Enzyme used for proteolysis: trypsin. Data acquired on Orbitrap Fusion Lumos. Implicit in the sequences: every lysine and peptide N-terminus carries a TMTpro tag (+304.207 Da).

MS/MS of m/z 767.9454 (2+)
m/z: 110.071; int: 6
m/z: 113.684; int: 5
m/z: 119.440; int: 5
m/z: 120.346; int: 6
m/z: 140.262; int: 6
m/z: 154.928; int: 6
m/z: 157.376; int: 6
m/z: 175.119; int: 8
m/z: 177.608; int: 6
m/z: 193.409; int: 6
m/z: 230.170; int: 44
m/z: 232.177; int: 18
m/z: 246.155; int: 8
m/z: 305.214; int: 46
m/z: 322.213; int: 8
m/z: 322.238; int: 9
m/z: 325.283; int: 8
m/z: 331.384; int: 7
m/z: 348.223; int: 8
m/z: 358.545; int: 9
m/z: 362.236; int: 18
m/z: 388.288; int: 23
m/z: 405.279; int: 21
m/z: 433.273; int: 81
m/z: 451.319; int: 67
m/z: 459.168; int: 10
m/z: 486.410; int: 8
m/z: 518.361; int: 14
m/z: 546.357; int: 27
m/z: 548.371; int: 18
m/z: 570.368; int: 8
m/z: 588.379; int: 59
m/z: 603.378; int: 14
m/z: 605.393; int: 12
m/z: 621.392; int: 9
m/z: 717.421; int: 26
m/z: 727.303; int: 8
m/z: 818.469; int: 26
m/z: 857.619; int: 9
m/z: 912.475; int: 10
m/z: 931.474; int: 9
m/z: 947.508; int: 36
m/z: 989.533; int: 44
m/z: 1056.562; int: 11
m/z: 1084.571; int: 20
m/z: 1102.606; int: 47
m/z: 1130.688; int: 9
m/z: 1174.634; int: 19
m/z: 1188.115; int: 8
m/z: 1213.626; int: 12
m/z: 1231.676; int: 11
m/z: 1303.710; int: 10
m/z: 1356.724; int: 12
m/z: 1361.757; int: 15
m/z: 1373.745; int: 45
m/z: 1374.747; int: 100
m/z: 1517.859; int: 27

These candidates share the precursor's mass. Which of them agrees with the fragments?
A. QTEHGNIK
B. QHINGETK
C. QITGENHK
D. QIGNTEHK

Answer: D, QIGNTEHK. Compare the matched b and y ions: 4 for A, 4 for B, 8 for C and 10 for D.

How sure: 99%
Fragment matches: 110.071 is Imm-H | 305.214 is tag ion | 405.279 is a1 | 433.273 is b1 | 451.319 is y1 | 518.361 is a2 | 546.357 is b2 | 570.368 is y2-H2O | 588.379 is y2 | 603.378 is b3 | 717.421 is b4 | 818.469 is b5 | 947.508 is b6 | 989.533 is y6 | 1084.571 is b7